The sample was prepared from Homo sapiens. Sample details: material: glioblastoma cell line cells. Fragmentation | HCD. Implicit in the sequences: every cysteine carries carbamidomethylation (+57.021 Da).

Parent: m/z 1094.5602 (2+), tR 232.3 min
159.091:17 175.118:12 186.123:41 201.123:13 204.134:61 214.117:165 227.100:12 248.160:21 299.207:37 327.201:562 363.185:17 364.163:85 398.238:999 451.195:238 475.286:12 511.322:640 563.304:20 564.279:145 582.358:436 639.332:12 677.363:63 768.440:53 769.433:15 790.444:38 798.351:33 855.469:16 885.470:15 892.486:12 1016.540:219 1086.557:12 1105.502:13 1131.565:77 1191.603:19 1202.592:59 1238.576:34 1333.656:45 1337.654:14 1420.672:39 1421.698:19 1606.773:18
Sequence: [+43.0058]-GILAIAWSMADPELLLSCGK
Confidence in the match: very strong
Mods: carbamylation on the N-terminus | Monoisotopic mass: 2187.1068 Da | Explained intensity: 92% | Protein: Protein transport protein Sec31A (SEC31A, O94979) | Species: Homo sapiens | Observed mass: 2187.106 Da
Matched peaks: {"204.134": "y2", "364.163": "y3", "451.195": "y4", "564.279": "y5", "677.363": "y6", "790.444": "y7", "1016.540": "y9", "1131.565": "y10", "1202.592": "y11", "1420.672": "y13", "214.117": "b2", "327.201": "b3", "398.238": "b4", "511.322": "b5", "582.358": "b6", "768.440": "b7", "855.469": "b8", "186.123": "a2", "299.207": "a3", "201.123": "internal-LS", "227.100": "internal-PE", "159.091": "immonium W"}